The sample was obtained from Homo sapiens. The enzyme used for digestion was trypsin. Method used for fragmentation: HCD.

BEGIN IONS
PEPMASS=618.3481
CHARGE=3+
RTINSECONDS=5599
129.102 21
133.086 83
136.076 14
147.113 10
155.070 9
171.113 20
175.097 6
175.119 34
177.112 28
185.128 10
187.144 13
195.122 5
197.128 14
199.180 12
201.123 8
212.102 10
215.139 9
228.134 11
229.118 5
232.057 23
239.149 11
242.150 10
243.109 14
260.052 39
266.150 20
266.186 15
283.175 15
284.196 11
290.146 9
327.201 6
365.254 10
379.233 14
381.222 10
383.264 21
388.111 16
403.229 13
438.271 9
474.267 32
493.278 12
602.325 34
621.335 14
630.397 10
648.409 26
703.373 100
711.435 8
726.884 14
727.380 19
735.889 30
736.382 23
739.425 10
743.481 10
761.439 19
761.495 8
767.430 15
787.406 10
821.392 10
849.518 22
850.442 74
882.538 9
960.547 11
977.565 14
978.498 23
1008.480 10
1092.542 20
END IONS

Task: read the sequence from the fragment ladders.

The precursor sits at m/z 618.3481 with charge 3+, so the neutral mass is 1852.022 Da.

y-ion series, C-terminus onward, starting at 19.018 (water plus a proton):
y1 175.119: +156.101 = R
y2 290.146: +115.027 = D
y3 403.229: +113.083 = L/I
y4 474.267: +71.038 = A
y5 602.325: +128.058 = Q
y6 703.373: +101.048 = T
y7 850.442: +147.069 = F
y8 978.498: +128.056 = Q
y9 1092.542: +114.044 = N
Interval from the last y ion to the full peptide (MH+): 760.49 = an unresolved gap

b series, N-terminal residue first, counted from a proton (1.007):
b? 284.196: +283.189 = an unresolved gap
b? 383.264: +99.068 = V
b? 648.409: +265.145 = a mass that would fit H + K
b? 761.495: +113.086 = L/I

That gives (283.189 Da)V(265.145 Da)LNQFTQALDR; these steps do not settle the rest. Mass does not tell L from I, so L stands for either.

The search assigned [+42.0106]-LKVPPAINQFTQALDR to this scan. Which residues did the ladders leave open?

[+42.0106]-LK weighs 283.190, for the gap of 283.189.
PPA weighs 265.143, for the gap of 265.145.
Calculated mass 1852.021 Da; observed 1852.022 Da.

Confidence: high, 99%
Peak identities: [(175.12, "y1"), (290.15, "y2"), (403.23, "y3"), (474.27, "y4"), (602.33, "y5"), (703.37, "y6"), (850.44, "y7"), (978.50, "y8"), (1092.54, "y9"), (735.89, "y13^2+"), (284.20, "b2"), (383.26, "b3"), (648.41, "b6"), (761.50, "b7"), (438.27, "b8^2+"), (726.88, "y13-H2O^2+"), (727.38, "y13-NH3^2+"), (266.19, "b2-H2O"), (365.25, "b3-H2O"), (630.40, "b6-H2O"), (743.48, "b7-H2O"), (185.13, "AI internal"), (197.13, "VP internal"), (201.12, "LD-CO internal"), (228.13, "IN internal"), (229.12, "LD internal"), (243.11, "NQ internal"), (266.15, "PPA internal"), (379.23, "PPAI internal"), (493.28, "PPAIN internal"), (621.34, "PPAINQ internal")]